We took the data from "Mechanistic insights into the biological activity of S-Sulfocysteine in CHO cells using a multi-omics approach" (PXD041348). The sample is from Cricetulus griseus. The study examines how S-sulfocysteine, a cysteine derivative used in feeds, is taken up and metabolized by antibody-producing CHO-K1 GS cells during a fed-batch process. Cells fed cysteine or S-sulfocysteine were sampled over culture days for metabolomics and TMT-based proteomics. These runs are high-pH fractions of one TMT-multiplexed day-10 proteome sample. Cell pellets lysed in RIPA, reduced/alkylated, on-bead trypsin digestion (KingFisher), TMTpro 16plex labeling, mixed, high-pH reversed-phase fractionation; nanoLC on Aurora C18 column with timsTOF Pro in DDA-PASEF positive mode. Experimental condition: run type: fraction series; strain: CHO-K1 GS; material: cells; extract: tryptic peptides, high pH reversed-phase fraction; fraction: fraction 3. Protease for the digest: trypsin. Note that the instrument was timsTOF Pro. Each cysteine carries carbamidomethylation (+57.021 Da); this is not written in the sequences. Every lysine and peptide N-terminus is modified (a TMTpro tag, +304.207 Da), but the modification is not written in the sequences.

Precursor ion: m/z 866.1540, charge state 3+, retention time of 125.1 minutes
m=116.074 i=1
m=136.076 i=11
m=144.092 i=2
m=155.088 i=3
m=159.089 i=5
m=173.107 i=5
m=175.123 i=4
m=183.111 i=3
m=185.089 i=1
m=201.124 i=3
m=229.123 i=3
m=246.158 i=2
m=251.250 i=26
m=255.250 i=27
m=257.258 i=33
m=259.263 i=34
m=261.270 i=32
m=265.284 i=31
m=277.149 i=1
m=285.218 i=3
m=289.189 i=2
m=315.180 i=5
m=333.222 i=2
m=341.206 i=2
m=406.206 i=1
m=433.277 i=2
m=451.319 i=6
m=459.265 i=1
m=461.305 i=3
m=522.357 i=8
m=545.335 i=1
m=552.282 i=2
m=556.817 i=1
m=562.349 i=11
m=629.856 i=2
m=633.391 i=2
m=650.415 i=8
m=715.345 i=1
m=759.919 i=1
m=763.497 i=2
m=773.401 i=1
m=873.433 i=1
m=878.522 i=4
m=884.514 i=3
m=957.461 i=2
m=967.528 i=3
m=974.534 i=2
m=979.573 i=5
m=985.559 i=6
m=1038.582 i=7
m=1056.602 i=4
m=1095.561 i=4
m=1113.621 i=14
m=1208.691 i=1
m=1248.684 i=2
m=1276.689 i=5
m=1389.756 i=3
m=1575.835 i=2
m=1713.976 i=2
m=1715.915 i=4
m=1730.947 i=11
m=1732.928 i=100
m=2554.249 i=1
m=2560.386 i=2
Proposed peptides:
1. GVTPPQTAGYIEVTDLQAK (0.99)
PTMs: only the fixed ones; Molecular formula: C104[13C]14H192N24[15N]4O36; Monoisotopic mass: 2595.4405 Da; Bond coverage: 14 of 18; Observed mass: 2595.440 Da; Order not shown by the fragments: G1-V2, P4-Q6, E12-V13
Fragment ions:
y1 +K 451.319
y2 +A 522.357
y3 +Q 650.415
y4 +L 763.497
y5 +D 878.522
y6 +T 979.573
b2 +GV 461.305
b3 +T 562.349
b6 +PPQ 884.514
b7 +T 985.559
b8 +A 1056.602
b9 +G 1113.621
b10 +Y 1276.689
b11 +I 1389.756
y3-NH3 633.391
b8-H2O 1038.582
a10 1248.684
immonium Y 136.076